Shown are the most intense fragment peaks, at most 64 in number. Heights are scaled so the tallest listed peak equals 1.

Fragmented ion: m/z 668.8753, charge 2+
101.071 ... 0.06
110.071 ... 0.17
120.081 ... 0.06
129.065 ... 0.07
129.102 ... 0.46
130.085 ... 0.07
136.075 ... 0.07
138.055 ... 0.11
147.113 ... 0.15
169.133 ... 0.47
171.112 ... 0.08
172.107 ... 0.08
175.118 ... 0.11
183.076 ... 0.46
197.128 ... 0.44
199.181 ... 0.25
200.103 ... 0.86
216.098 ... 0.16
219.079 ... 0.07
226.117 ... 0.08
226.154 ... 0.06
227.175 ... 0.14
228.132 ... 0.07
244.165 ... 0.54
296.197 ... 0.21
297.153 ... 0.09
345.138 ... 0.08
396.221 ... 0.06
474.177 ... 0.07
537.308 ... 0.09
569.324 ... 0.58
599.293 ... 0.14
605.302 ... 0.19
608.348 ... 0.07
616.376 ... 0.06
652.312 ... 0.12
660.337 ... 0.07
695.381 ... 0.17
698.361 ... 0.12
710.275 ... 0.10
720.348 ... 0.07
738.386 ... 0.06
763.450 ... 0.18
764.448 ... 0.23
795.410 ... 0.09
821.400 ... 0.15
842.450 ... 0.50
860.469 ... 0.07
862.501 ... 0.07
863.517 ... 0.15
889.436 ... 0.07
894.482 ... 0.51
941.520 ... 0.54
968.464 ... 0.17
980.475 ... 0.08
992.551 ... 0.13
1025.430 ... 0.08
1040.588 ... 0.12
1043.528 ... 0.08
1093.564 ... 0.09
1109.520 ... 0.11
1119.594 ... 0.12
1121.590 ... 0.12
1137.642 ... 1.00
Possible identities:
- AQPVVFSAHGVPK (0.99)
PTMs: none | Theoretical neutral mass: 1335.7299 Da | Precursor mass error: +4.6 ppm | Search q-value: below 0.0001 | Precursor neutral mass: 1335.736 Da
Peak identities: y_1 = 147.11, y_2 = 244.17, y_5 = 537.31, y_6 = 608.35, y_7 = 695.38, y_8 = 842.45, y_9 = 941.52, y_10 = 1040.59, y_11 = 1137.64, y_11++ = 569.32, b_2 = 200.10, b_3 = 297.15, b_4 = 396.22, b_11 = 1093.56, y_1-H2O = 129.10, y_1-NH3 = 130.09, y_2-H2O = 226.15, b_2-NH3 = 183.08, a_2 = 172.11, int PV-CO = 169.13, int PV = 197.13, int QP = 226.12, int PVV = 296.20, Imm-Q = 101.07, Imm-H = 110.07, Imm-F = 120.08

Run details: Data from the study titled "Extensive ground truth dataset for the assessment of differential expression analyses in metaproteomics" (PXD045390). The protease used was trypsin. Mass spectrometer: Orbitrap Exploris 480. Fragmentation method: HCD.